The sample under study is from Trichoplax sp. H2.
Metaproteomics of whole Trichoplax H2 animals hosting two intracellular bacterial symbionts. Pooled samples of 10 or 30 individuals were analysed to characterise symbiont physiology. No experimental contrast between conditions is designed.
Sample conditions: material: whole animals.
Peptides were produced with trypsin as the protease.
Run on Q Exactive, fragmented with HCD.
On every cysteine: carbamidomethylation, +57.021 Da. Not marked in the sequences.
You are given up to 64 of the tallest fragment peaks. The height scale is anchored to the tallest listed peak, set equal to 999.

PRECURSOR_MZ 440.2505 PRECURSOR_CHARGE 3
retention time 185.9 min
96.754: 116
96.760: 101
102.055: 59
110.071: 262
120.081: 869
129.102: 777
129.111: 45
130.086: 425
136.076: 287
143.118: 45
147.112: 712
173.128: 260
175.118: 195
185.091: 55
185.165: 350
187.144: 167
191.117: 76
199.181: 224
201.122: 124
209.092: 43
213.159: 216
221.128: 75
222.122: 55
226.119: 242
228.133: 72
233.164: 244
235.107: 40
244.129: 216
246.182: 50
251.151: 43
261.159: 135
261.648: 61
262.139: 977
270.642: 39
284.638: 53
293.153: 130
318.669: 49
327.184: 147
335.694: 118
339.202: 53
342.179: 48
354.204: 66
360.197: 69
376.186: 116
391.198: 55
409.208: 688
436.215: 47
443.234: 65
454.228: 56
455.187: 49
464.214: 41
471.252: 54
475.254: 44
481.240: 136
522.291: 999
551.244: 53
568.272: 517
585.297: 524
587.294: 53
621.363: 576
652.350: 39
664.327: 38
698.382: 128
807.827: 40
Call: DKLNNLVLFDK [very high, 99%]
PTMs: none
Molecular formula: C60H99N15O18
Mass error: +0.3 ppm
Matched intensity: 73%
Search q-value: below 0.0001
Order not fixed by the main ion series: D1-K2, L3-N4
Assignments: 147.112 [y1], 262.139 [y2], 409.208 [y3], 522.291 [y4], 261.648 [y4^2], 621.363 [y5], 244.129 [b2], 471.252 [b4], 585.297 [b5], 293.153 [b5^2], 698.382 [b6], 129.102 [y1-18], 130.086 [y1-17], 391.198 [y3-18], 226.119 [b2-18], 339.202 [b3-18], 454.228 [b4-17], 568.272 [b5-17], 284.638 [b5-17^2], 185.165 [internal LV-28], 213.159 [internal LV], 228.133 [internal LN], 233.164 [internal LF-28], 261.159 [internal LF], 342.179 [internal LNN], 376.186 [internal LFD], 475.254 [internal VLFD], 120.081 [imm F]